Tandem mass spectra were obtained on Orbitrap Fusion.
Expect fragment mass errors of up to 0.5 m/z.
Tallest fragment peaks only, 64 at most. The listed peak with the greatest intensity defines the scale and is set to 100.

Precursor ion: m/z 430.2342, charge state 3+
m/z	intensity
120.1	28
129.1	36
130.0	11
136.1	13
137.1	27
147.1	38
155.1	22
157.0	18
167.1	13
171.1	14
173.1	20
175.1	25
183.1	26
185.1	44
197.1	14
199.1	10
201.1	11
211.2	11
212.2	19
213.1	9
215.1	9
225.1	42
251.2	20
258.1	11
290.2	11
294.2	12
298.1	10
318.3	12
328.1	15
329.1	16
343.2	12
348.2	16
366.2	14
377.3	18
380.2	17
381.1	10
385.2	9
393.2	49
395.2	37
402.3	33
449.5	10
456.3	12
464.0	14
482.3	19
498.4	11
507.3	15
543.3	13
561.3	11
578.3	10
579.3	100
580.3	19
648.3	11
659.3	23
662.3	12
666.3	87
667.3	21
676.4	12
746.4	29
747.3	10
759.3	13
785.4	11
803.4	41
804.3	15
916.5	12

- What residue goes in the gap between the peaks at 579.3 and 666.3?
  A difference of 87.0 is observed; it matches serine (S), residue mass 87.0.

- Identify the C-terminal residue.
  Residue: arginine (R).

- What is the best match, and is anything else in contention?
  SSTPLHSPSPIR(+10.01) [almost certain, 99%]

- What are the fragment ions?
  185.1 → y1
298.1 → y2
395.2 → y3
482.3 → y4
579.3 → y5
290.2 → y5 2+
666.3 → y6
803.4 → y7
402.3 → y7 2+
916.5 → y8
507.3 → y9 2+
175.1 → b2
167.1 → y1-H2O
561.3 → y5-H2O
393.2 → y7-H2O 2+
157.0 → b2-H2O
258.1 → b3-H2O
147.1 → a2
580.3 → y5 iso1
667.3 → y6 iso1
804.3 → y7 iso1

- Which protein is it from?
  BAG family molecular chaperone regulator 3 (BAG3, O95817), residues 283 to 294.

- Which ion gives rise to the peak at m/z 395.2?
  The annotation at m/z 395.2 is y3, which stands for the last 3 residues (PIR), charge 1+.